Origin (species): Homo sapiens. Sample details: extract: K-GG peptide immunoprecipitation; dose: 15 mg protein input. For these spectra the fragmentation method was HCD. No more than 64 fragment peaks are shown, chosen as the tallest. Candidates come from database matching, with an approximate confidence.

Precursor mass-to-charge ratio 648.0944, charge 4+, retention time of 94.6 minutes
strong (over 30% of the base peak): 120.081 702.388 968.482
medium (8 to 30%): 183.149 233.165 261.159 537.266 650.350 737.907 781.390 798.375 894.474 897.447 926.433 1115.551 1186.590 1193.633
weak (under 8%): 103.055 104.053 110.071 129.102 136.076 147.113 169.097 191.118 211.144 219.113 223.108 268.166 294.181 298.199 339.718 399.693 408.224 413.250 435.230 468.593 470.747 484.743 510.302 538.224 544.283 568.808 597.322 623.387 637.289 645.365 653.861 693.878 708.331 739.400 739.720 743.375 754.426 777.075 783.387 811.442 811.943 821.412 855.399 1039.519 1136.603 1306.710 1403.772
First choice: FLLDHGDVAFAPLGKLMLEN(+0.98)FKL
Confidence in the match: 85%
Other candidates: none
Modifications: deamidation on N20 | Chemical formula: C123H189N27O32S | Monoisotopic mass: 2588.3713 Da | Matched intensity: 62% | Backbone bonds with an ion: 8 of 22 | Protein match: TATA box-binding protein-associated factor RNA polymerase I subunit C (TAF1C, Q15572) | Residues: 110-132 | Taxon: Homo sapiens | Neutral mass: 2588.348 Da | Order not fixed by the main ion series: F1-L2, D4-D7, P12-L13, G14-L23
Peak labels: y(10)^2 = 597.322, y(12) = 1403.772, y(12)^2 = 702.388, y(13)^2 = 737.907, y(14)^2 = 811.442, y(20)^3 = 739.400, y(21)^3 = 777.075, b(2) = 261.159, b(7) = 798.375, b(7)^2 = 399.693, b(8) = 897.447, b(9) = 968.482, b(9)^2 = 484.743, b(10) = 1115.551, b(11) = 1186.590, y(11)-NH3^2 = 645.365, y(12)-NH3^2 = 693.878, a(2) = 233.165, internal AP = 169.097, internal PL-CO = 183.149, internal AF-CO = 191.118, internal PL = 211.144, internal AF = 219.113, internal PLG = 268.166, imm M = 104.053, imm H = 110.071, imm F = 120.081, y(14)^2 13C = 811.943